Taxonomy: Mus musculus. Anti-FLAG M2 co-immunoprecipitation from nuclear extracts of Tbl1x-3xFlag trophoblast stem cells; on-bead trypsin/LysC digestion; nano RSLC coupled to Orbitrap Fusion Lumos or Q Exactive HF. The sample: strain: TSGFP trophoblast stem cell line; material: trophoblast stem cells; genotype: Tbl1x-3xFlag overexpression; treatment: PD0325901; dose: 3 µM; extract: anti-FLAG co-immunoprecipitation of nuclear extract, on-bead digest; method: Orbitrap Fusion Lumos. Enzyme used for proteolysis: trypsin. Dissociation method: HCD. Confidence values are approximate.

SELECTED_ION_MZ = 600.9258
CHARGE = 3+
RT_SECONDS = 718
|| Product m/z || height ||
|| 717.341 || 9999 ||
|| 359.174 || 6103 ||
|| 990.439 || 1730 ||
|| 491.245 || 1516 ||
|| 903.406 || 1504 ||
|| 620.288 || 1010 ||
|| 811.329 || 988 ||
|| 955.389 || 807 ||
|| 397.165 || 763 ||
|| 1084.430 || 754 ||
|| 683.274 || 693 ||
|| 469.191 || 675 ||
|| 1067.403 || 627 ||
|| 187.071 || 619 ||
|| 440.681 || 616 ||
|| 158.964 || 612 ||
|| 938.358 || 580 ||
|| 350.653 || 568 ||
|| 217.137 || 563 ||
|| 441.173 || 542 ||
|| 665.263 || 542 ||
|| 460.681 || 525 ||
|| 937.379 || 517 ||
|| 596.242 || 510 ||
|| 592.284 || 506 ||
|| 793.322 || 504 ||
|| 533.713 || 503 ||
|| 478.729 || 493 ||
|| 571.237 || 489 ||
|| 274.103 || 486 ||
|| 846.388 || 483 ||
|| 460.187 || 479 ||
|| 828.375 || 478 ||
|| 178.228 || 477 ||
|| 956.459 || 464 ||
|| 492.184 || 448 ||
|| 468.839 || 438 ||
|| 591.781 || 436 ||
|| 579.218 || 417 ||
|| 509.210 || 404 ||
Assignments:
491.245	y4
620.288	y5
717.341	y6
359.174	y6²⁺
846.388	y7
903.406	y8
990.439	y9
509.210	b4
596.242	b5
683.274	b6
811.329	b7
955.389	b9
1084.430	b10
828.375	y7-H2O
492.184	b4-NH3
579.218	b5-NH3
665.263	b6-H2O
793.322	b7-H2O
397.165	b7-H2O²⁺
440.681	b8-H2O²⁺
441.173	b8-NH3²⁺
937.379	b9-H2O
938.358	b9-NH3
469.191	b9-H2O²⁺
1067.403	b10-NH3
533.713	b10-H2O²⁺
187.071	GE internal
274.103	SGE internal
571.237	PESQE internal
Leading candidate: QDHQSSQSGEPESQEK
Probability correct: 99%
Runners-up: none in contention
Modified residues: none | Chemical formula: C70H109N23O33 | Monoisotopic mass: 1799.7558 Da | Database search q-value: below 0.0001 | Protein: Pre-mRNA-splicing factor 38B (Prpf38b, Q80SY5) | Protein positions: 518-533 | Measured neutral mass: 1799.756 Da | Stretches of unproven order: Q1-Q4, S13-K16